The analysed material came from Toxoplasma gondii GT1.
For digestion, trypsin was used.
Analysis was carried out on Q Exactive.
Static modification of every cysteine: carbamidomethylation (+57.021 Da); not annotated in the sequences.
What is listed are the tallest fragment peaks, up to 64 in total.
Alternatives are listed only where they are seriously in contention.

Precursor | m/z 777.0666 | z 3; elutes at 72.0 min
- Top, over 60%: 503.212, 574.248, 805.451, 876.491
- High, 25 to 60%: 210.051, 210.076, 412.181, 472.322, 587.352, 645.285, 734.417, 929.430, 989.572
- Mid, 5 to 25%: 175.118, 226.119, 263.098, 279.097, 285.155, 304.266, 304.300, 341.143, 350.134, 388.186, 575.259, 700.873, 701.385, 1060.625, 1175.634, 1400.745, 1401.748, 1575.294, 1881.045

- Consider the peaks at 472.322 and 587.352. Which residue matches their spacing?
  The two peaks differ by 115.030; this matches aspartate (D), residue mass 115.027.

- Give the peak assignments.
  175.118 y1 +R, 472.322 y4 +AIL, 587.352 y5 +D, 734.417 y6 +F, 805.451 y7 +A, 876.491 y8 +A, 989.572 y9 +I, 1175.634 y11 +DA, 1400.745 y13 +PQ, 700.873 y13^2, 388.186 b3 +(pyro)-QLY, 503.212 b4 +D, 574.248 b5 +A, 645.285 b6 +A, 929.430 b9 +VNA, 226.119 internal PQ, 279.097 internal YD, 285.155 internal AVN, 341.143 internal PQD, 350.134 internal YDA, 412.181 internal APQD, 1401.748 y13 isotope

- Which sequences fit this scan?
  (pyro)-QLYDAAVNAPQDAIAAFDAILR
Confidence in the match: 99%

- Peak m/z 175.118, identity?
  For m/z 175.118, the assignment is y1: the last residue (R), charge 1+.